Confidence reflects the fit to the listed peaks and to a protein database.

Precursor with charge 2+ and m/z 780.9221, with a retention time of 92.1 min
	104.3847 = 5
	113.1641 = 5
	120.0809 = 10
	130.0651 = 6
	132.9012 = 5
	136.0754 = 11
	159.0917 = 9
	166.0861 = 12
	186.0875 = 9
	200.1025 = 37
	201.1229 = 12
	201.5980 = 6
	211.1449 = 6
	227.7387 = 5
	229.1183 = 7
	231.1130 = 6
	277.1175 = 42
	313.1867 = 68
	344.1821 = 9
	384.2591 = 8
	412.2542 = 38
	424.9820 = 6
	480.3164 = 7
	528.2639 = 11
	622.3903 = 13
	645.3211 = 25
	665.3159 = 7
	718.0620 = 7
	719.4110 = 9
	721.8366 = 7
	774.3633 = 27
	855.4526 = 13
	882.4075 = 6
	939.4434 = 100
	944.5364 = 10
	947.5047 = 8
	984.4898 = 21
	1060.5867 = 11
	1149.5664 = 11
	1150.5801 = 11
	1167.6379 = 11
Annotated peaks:
166.0861 y1 +F
939.4434 y8
200.1025 b2 +AQ
313.1867 b3 +L
412.2542 b4 +V
622.3903 b6 +PL
1167.6379 b11
277.1175 y2-H2O
384.2591 a4
201.1229 VE-CO internal
211.1449 PL internal
229.1183 VE internal
645.3211 PPSTYV internal
120.0809 immonium F
136.0754 immonium Y
Likeliest peptide: AQLVPLPPSTYVEF (0.90)
Elemental formula: C75H113N15O21; Calculated monoisotopic mass: 1559.8235 Da; Precursor mass error: +3.9 ppm; Explained intensity: 63%; Bond coverage: 6 of 13; Protein's organism: Homo sapiens; Measured neutral mass: 1559.830 Da; Cleavage: one end was not made by the enzyme; Order taken from the database: A1-Q2, P5-L6, P7-Y11, V12-E13

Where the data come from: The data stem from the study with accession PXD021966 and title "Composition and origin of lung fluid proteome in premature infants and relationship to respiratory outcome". The analysed material came from Homo sapiens. Recorded for this sample: material: tracheal aspirate; clinical group: intubated premature infant with lung injury. The sample was digested using trypsin. Data were collected with HCD fragmentation on Q Exactive.